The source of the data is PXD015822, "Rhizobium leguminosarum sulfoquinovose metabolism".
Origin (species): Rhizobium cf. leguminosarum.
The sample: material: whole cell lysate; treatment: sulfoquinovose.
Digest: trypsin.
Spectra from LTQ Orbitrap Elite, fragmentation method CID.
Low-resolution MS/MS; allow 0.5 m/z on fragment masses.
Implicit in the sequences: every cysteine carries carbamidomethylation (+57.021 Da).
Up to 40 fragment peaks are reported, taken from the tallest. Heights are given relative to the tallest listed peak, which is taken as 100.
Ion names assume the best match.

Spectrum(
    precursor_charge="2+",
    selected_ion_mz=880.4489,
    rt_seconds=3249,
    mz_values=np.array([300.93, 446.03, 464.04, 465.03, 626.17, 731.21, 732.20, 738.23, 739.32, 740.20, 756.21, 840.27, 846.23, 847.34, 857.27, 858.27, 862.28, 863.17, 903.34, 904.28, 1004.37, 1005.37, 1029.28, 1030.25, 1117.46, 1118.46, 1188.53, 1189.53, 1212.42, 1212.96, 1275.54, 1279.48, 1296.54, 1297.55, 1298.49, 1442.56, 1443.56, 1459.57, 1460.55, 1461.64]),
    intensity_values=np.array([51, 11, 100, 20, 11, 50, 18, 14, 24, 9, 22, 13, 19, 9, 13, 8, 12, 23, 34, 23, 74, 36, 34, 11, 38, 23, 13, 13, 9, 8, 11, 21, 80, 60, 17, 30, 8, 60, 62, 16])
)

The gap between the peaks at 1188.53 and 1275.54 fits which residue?
Gap of 87.01 observed, consistent with residue mass 87.03 for serine (S).

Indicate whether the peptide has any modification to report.
No, none.

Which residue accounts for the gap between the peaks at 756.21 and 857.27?
It works out to 101.06, which fits threonine (T) (residue mass 101.05).

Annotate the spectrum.
| m/z | ion |
|---|---|
| 300.93 | y3 |
| 464.04 | y4 |
| 731.21 | y7 |
| 846.23 | y8 |
| 903.34 | y9 |
| 1004.37 | y10 |
| 1117.46 | y11 |
| 1188.53 | y12 |
| 1275.54 | y13 |
| 756.21 | b8 |
| 857.27 | b9 |
| 1029.28 | b11 |
| 1296.54 | b14 |
| 1459.57 | b15 |
| 446.03 | y4-H2O |
| 626.17 | b7-NH3 |
| 738.23 | b8-H2O |
| 739.32 | b8-NH3 |
| 840.27 | b9-NH3 |
| 1279.48 | b14-NH3 |
| 1442.56 | b15-NH3 |
| 465.03 | y4 M+1 |
| 732.20 | y7 M+1 |
| 740.20 | b8-NH3 M+1 |
| 847.34 | y8 M+1 |
| 858.27 | b9 M+1 |
| 904.28 | y9 M+1 |
| 1005.37 | y10 M+1 |
| 1030.25 | b11 M+1 |
| 1118.46 | y11 M+1 |
| 1297.55 | b14 M+1 |
| 1443.56 | b15-NH3 M+1 |
| 1460.55 | b15 M+1 |

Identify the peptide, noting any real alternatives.
ALADNSAITGDPAVYPGK (very strong)

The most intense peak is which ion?
m/z 464.04 is labelled y4, which refers to the last 4 residues (YPGK), charge 1+.

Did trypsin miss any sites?
None were missed.

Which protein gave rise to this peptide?
Beta-D-glucoside glucohydrolase (A4U53_07210, A0A179BCX5, Rhizobium leguminosarum), residues 642 to 659; the same sequence is also encoded elsewhere (other genes: 7).

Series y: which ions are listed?
y3, y4, y7, y8, y9, y10, y11, y12 and y13.